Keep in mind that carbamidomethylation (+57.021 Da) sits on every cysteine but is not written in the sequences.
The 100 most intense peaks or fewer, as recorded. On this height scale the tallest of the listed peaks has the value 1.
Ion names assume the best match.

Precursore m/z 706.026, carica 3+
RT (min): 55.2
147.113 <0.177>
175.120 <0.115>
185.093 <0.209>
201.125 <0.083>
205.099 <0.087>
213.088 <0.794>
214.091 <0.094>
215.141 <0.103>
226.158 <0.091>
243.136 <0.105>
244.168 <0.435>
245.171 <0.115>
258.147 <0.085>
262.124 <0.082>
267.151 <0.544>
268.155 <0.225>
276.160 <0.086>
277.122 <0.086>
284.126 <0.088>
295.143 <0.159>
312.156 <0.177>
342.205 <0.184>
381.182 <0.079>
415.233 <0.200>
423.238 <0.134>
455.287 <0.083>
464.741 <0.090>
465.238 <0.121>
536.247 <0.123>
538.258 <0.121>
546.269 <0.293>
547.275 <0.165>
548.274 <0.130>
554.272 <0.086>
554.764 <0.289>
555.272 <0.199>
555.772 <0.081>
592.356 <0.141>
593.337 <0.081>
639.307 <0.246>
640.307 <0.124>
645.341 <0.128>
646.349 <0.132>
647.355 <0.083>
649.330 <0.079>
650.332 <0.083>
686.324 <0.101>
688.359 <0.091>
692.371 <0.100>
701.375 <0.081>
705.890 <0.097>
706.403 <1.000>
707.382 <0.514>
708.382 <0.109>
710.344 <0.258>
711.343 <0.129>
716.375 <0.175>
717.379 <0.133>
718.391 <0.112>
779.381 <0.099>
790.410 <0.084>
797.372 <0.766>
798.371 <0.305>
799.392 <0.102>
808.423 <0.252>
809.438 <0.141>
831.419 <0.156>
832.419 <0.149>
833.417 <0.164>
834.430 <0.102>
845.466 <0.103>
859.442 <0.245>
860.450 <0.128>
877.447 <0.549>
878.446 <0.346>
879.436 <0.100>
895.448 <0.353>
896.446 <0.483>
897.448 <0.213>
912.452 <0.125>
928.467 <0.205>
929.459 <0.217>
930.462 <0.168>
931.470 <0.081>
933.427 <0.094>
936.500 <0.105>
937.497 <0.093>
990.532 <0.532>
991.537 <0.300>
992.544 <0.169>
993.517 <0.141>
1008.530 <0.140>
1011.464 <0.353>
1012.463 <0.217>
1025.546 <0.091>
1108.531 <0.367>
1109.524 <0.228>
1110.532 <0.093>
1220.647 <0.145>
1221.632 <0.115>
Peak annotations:
y1 147.11
y2 276.16
y4 538.26
y5 639.31
y6 710.34
y7 797.37
y8 896.45
y9 1011.46
y10 1108.53
y10^2 554.76
y11 1221.63
b2 243.14
b3 342.21
b4 455.29
b5 592.36
b7 808.42
b8 895.45
b9 1008.53
b11 1220.65
y2-18 258.15
y16-17^2 879.44
y17-18^2 928.47
b7-18 790.41
b8-18 877.45
b9-18 990.53
a2 215.14
internal-PDV 312.16
y5 13C 640.31
y6 13C 711.34
y7 13C 798.37
b8-18 13C 878.45
y8 13C 897.45
b9-18 13C 991.54
b9-18 13C2 992.54
y9 13C 1012.46
Proposed peptides: {"[Formyl]-TIVLHDTSLPDVSATDFEK": "favoured, 80%"}

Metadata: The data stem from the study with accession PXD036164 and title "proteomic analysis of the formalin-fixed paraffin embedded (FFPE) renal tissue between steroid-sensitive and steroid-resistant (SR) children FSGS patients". Sample origin: Homo sapiens. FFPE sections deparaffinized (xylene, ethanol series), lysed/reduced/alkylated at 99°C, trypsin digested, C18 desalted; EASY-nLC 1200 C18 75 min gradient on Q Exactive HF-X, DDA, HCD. Protease for the digest: trypsin. The fragments were produced by HCD.